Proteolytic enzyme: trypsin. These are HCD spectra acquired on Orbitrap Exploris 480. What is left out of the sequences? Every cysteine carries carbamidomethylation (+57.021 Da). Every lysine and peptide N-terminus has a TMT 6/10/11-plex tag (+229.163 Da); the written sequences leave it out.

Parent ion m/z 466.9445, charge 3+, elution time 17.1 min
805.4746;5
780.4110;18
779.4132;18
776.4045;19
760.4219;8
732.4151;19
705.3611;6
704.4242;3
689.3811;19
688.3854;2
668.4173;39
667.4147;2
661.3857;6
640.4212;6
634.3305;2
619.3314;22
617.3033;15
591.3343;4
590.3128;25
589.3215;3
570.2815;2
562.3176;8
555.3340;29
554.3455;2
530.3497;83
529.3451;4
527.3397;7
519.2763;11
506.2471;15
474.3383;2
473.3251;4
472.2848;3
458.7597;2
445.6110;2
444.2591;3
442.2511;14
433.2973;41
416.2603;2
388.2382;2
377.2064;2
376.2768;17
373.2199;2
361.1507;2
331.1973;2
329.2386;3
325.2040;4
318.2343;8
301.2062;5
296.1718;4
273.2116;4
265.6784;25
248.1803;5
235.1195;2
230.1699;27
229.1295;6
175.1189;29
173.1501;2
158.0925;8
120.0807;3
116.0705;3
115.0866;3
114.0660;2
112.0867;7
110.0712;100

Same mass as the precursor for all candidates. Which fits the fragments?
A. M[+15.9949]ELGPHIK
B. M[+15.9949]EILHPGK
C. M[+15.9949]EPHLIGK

Answer: B (M[+15.9949]EILHPGK).

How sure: firm
Peak annotations: 110.0712 is Imm-H | 230.1699 is whole tag | 235.1195 is int HP | 265.6784 is y3++ | 376.2768 is y1 | 377.2064 is b1 | 433.2973 is y2 | 442.2511 is b2-CH4SO | 445.6110 is prec-CH4SO+++ | 506.2471 is b2 | 530.3497 is y3 | 555.3340 is b3-CH4SO | 591.3343 is a3 | 619.3314 is b3 | 667.4147 is y4 | 668.4173 is b4-CH4SO | 704.4242 is a4 | 732.4151 is b4 | 805.4746 is b5-CH4SO